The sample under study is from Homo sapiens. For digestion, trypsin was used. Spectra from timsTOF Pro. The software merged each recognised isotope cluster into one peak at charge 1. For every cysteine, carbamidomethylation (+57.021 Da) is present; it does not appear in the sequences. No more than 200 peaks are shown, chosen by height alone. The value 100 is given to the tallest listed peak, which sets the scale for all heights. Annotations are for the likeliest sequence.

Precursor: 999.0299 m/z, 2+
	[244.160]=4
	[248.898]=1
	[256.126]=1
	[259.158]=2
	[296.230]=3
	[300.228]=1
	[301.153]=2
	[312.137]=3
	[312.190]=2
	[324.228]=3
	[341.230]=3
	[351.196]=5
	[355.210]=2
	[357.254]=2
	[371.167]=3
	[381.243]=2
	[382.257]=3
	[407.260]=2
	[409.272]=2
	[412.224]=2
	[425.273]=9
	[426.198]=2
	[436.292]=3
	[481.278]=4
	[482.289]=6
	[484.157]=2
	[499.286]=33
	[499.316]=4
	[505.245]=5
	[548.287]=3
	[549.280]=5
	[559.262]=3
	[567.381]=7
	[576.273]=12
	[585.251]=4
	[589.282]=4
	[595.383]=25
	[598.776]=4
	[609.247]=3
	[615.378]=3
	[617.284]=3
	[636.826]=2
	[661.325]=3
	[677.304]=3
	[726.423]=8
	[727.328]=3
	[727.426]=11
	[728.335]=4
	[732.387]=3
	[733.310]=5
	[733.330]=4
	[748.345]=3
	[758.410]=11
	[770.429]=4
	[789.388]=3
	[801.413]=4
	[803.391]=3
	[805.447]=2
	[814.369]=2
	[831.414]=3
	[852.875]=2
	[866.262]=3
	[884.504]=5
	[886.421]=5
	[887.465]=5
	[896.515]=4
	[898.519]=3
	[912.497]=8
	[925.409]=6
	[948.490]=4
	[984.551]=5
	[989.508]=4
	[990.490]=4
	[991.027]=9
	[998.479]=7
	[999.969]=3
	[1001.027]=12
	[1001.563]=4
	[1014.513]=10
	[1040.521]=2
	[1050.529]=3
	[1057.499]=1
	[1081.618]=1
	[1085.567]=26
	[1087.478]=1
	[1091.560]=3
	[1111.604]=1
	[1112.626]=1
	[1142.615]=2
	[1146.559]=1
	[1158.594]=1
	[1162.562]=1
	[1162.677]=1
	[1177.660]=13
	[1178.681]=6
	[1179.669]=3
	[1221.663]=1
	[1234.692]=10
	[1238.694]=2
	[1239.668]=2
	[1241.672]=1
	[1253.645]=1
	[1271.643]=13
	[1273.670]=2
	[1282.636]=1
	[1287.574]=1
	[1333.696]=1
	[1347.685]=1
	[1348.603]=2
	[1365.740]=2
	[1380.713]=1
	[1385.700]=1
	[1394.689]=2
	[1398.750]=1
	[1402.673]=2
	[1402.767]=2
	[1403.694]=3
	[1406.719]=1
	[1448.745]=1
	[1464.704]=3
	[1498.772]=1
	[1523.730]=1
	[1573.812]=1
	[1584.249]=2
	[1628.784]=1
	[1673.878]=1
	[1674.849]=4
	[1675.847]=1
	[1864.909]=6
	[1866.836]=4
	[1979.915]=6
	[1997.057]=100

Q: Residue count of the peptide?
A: 19 residues.

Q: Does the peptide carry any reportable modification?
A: None.

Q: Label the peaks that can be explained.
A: 499.286 y5, 758.410 y8, 1014.513 y10, 1085.567 y11, 1271.643 y12, 1402.673 y13, 324.228 b3, 425.273 b4, 482.289 b5, 595.383 b6, 726.423 b7, 912.497 b8, 1111.604 b10, 1239.668 b11, 1498.772 b14, 481.278 y5-H2O, 1253.645 y12-H2O, 407.260 b4-H2O, 1221.663 b11-H2O, 1380.713 b13-NH3, 296.230 a3, 884.504 a8, 1997.057 precursor

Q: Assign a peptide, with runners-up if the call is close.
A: PLLTGLMWAQQGTTPGTPK
ID confidence: 99%

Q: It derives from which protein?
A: Mannosyl-oligosaccharide glucosidase (MOGS, Q13724), residues 114 to 132.

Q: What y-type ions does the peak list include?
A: y5, y8, y10, y11, y12 and y13.

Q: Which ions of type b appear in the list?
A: b3, b4, b5, b6, b7, b8, b10, b11 and b14.

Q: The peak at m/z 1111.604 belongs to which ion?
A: At m/z 1111.604: b10, corresponding to the first 10 residues (PLLTGLMWAQ), charge 1+.